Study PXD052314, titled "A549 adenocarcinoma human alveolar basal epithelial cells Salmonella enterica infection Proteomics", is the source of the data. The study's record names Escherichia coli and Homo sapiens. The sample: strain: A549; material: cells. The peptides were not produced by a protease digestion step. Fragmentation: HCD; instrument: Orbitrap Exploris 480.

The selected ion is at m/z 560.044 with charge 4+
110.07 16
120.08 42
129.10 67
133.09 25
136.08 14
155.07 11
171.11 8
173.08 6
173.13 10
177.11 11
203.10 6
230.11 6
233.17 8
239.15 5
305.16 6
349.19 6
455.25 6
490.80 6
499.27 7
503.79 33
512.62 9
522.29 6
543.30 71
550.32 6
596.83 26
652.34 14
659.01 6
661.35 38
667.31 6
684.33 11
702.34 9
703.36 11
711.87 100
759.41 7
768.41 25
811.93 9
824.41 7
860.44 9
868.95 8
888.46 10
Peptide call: LGTTQNSLTEADFRELGRKT
Certainty: 0.90
PTMs: none; Calculated monoisotopic mass: 2236.1448 Da; Explained intensity: 53%; Cleavages seen: 8 of 19; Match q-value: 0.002; Protein: Vacuolar protein sorting-associated protein 4B (VPS4B, O75351); Taxon: Homo sapiens; Precursor neutral mass: 2236.147 Da; Order taken from the database: L1-G2, T3-Q5, A11-D12, F13-T20
Ions assigned:
y_12++: 711.87
F immonium: 120.08
y_11++: 661.35
y_8++: 503.79
y_10++: 596.83
y_13++: 768.41
y_11-H2O++: 652.34
y_12-NH3++: 703.36
b_7-H2O+: 684.33
y_14++: 811.93
y_15-NH3++: 860.44
b_7+: 702.34
y_15++: 868.95
b_2+: 171.11
y_13-H2O++: 759.41
int TT: 203.10
int TQ: 230.11